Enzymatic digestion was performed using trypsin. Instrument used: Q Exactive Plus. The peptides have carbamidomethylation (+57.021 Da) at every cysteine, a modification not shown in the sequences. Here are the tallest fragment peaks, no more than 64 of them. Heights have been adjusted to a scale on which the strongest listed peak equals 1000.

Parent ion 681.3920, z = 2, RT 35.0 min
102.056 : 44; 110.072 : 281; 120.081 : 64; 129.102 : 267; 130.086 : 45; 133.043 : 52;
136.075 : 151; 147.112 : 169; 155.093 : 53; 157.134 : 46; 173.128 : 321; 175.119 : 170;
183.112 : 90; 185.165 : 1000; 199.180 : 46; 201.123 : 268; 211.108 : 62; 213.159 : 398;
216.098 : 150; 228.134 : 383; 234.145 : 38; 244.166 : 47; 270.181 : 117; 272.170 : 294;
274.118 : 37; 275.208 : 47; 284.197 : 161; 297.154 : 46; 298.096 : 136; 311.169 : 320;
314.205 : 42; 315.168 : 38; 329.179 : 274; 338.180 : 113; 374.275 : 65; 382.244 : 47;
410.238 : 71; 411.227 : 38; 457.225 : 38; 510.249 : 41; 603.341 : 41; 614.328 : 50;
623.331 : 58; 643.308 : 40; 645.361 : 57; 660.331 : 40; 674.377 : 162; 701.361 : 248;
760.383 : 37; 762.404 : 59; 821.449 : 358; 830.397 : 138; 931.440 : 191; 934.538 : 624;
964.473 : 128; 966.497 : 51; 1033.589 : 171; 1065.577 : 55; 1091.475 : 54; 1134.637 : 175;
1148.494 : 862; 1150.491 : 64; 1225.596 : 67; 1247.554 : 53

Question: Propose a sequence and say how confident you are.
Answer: LNTVLFANDVKK, probability 0.99

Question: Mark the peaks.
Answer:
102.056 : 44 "?"; 110.072 : 281 "?"; 120.081 : 64 "Imm-F"; 129.102 : 267 "y_1-18"; 130.086 : 45 "y_1-17"; 133.043 : 52 "?";
136.075 : 151 "?"; 147.112 : 169 "y_1"; 155.093 : 53 "?"; 157.134 : 46 "?"; 173.128 : 321 "?"; 175.119 : 170 "?";
183.112 : 90 "?"; 185.165 : 1000 "?"; 199.180 : 46 "?"; 201.123 : 268 "?"; 211.108 : 62 "b_2-17"; 213.159 : 398 "?";
216.098 : 150 "?"; 228.134 : 383 "b_2"; 234.145 : 38 "?"; 244.166 : 47 "?"; 270.181 : 117 "?"; 272.170 : 294 "?";
274.118 : 37 "?"; 275.208 : 47 "y_2"; 284.197 : 161 "?"; 297.154 : 46 "?"; 298.096 : 136 "?"; 311.169 : 320 "b_3-18";
314.205 : 42 "internal-TVL"; 315.168 : 38 "?"; 329.179 : 274 "b_3"; 338.180 : 113 "?"; 374.275 : 65 "y_3"; 382.244 : 47 "?";
410.238 : 71 "b_4-18"; 411.227 : 38 "y_7(2+)"; 457.225 : 38 "?"; 510.249 : 41 "?"; 603.341 : 41 "y_5"; 614.328 : 50 "?";
623.331 : 58 "?"; 643.308 : 40 "?"; 645.361 : 57 "?"; 660.331 : 40 "?"; 674.377 : 162 "y_6"; 701.361 : 248 "?";
760.383 : 37 "?"; 762.404 : 59 "?"; 821.449 : 358 "y_7"; 830.397 : 138 "?"; 931.440 : 191 "?"; 934.538 : 624 "y_8";
964.473 : 128 "?"; 966.497 : 51 "?"; 1033.589 : 171 "y_9"; 1065.577 : 55 "?"; 1091.475 : 54 "?"; 1134.637 : 175 "y_10";
1148.494 : 862 "?"; 1150.491 : 64 "?"; 1225.596 : 67 "?"; 1247.554 : 53 "?"

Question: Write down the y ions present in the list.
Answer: y1, y2, y3, y5, y6, y7, y8, y9 and y10.

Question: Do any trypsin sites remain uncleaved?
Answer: 1, C-terminal to K11.

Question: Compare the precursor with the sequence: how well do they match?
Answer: Against the calculated m/z of 681.3930, the error is -1.5 ppm.